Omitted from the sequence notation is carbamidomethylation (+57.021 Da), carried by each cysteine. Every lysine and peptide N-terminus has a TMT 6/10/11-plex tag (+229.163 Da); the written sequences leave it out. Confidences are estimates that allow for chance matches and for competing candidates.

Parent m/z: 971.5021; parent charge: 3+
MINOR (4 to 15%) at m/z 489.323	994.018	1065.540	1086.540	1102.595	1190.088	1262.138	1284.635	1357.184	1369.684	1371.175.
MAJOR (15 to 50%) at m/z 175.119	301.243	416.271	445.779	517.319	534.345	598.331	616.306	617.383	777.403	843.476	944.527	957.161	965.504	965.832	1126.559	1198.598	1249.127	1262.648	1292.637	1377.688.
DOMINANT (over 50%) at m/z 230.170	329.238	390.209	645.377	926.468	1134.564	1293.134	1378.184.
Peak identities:
175.119 → y1 +R
390.209 → y4 +SGA
616.306 → y6 +PE
926.468 → y10
598.331 → y12++ +LR
777.403 → y16++
1134.564 → y23++
1198.598 → y24++ +Q
1249.127 → y25++ +T
1292.637 → y26++ +S
329.238 → b1 +V
416.271 → b2 +S
517.319 → b3 +T
645.377 → b4 +Q
843.476 → b6 +PT
944.527 → b7 +T
1102.595 → b9 +GT
994.018 → b17++
1262.138 → b23++
1369.684 → b26++ +SGA
1065.540 → y11-NH3
1190.088 → y24-NH3++
301.243 → a1
489.323 → a3
617.383 → a4
965.504 → p-H2O+++
965.832 → p-NH3+++
230.170 → cleaved tag
1262.648 → b23++ 13C
1293.134 → y26++ 13C
Shortlist:
  VSTQPTTGTQEASAELRPAAAPESGAR	99%
Modified residues: only the fixed ones
Calculated mass: 2911.4838 Da
Mass error: +0.2 ppm
Share of listed intensity explained: 83%
Bond coverage: 13 of 26
Organism: Rattus norvegicus
Precursor neutral mass: 2911.484 Da

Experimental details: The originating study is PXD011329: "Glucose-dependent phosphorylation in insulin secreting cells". Organism: Rattus norvegicus. Sample details: strain: INS-1E; material: cell lysate; medium: Krebs-Ringer bicarbonate HEPES buffer; multiplexed conditions: high glucose 16.7 mM and low glucose 2.5 mM at 5, 30 and 60 min. For digestion, trypsin was used. Instrument for these spectra: LTQ Orbitrap Elite.